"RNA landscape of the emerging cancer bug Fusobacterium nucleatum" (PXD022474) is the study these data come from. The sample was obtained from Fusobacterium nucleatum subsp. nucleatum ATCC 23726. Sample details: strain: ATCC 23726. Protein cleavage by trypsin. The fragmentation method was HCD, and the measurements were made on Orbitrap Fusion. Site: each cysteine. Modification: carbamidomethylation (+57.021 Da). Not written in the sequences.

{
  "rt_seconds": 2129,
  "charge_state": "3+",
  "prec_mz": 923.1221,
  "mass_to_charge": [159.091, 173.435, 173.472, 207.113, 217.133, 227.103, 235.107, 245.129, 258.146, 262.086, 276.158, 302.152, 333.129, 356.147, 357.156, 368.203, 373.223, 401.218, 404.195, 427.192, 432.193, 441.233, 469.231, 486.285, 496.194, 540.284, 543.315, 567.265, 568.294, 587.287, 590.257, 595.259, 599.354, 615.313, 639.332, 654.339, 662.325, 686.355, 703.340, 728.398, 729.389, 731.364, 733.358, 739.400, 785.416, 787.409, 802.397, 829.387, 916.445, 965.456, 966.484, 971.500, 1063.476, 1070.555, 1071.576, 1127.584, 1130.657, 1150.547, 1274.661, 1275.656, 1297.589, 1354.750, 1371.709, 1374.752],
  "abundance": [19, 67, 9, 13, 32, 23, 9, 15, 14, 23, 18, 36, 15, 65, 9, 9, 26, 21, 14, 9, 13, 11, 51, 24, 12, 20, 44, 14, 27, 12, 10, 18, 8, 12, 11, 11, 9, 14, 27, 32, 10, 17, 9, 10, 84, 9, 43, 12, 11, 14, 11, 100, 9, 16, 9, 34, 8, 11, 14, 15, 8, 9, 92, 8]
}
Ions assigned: [(276.158, "y_2 +EK"), (486.285, "y_4 +PI"), (543.315, "y_5 +G"), (728.398, "y_7 +GQ"), (785.416, "y_8 +G"), (971.500, "y_9 +W"), (1070.555, "y_10 +V"), (1127.584, "y_11 +G"), (1274.661, "y_12 +F"), (1371.709, "y_13 +P"), (686.355, "y_13++"), (235.107, "b_2 +YA"), (590.257, "b_5 +PEE"), (703.340, "b_6 +I"), (802.397, "b_7 +V"), (965.456, "b_8 +Y"), (1150.547, "b_11 +AGG"), (1297.589, "b_12 +M(+15.99)"), (258.146, "y_2-H2O"), (654.339, "y_6-NH3"), (207.113, "a_2"), (217.133, "int PF-CO"), (227.103, "int PE"), (245.129, "int PF"), (262.086, "int GGM(+15.99)"), (302.152, "int PFG"), (356.147, "int PEE"), (401.218, "int VPFG"), (469.231, "int PEEI"), (731.364, "int PEEIVY"), (159.091, "immonium W"), (1275.656, "y_12 isotope")]
Top hit: YAPEEIVYAGGM(+15.99)VPFGVWGGQGPIEK
Confidence: 0.99
Other contenders: none close
Calculated mass: 2766.3363 Da
Error: +2.9 ppm
Explained intensity: 68%
Bond coverage: 17 of 25
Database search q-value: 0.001
Neutral mass: 2766.344 Da
Peptide ends: one end was not made by the enzyme
Order not shown by the fragments: Y1-A2, P3-E5, A9-G11, G20-Q21, P23-I24, E25-K26